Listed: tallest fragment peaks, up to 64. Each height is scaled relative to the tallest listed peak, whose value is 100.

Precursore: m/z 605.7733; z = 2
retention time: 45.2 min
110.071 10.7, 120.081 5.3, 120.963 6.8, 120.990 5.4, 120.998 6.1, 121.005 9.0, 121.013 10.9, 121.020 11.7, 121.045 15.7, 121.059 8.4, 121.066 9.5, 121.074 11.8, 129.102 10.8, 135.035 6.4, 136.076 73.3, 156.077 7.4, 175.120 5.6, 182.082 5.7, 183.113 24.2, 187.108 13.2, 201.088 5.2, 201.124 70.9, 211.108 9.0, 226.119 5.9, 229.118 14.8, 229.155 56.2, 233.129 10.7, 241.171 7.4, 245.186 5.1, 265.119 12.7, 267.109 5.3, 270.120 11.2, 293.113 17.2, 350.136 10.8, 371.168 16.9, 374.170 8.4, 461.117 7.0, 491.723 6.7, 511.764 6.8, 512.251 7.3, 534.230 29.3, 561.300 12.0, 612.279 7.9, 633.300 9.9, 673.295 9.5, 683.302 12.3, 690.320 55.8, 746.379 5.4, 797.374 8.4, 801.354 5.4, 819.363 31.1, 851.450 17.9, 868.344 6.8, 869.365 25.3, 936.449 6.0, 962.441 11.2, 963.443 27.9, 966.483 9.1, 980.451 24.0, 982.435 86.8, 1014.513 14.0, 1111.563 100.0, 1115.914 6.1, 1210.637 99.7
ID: EVYEGVYTNH (prob. 99%)
Mods: none | Molecular formula: C54H75N13O19 | Calculated monoisotopic mass: 1209.5302 Da | Bonds covered: 8 of 9 | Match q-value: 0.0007 | Protein: Protein-tyrosine kinase 2-beta (PTK2B, Q14289) | Organism: Homo sapiens | Stretches of unproven order: E1-V2
Peaks accounted for:
y8: 982.435
imm Y: 136.076
a2: 201.124
y6: 690.320
y7: 819.363
y4: 534.230
y3: 371.168
b2: 229.118
y2: 270.120
YEG internal: 350.136
imm H: 110.071
y5: 633.300
y6-NH3: 673.295
b2-H2O: 211.108
b3-H2O: 374.170
y1: 156.077
y8^2+: 491.723
y7-H2O: 801.354

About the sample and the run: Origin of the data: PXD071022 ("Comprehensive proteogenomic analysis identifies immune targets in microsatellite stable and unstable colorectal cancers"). The sample analysed here came from Homo sapiens. Sample details: material: primary tumor tissue (colon); clinical group: colorectal adenocarcinoma; extract: HLA class I peptides (W6/32 immunoprecipitation). Enzyme: none (no digestion step). The instrument in this experiment was Orbitrap Ascend.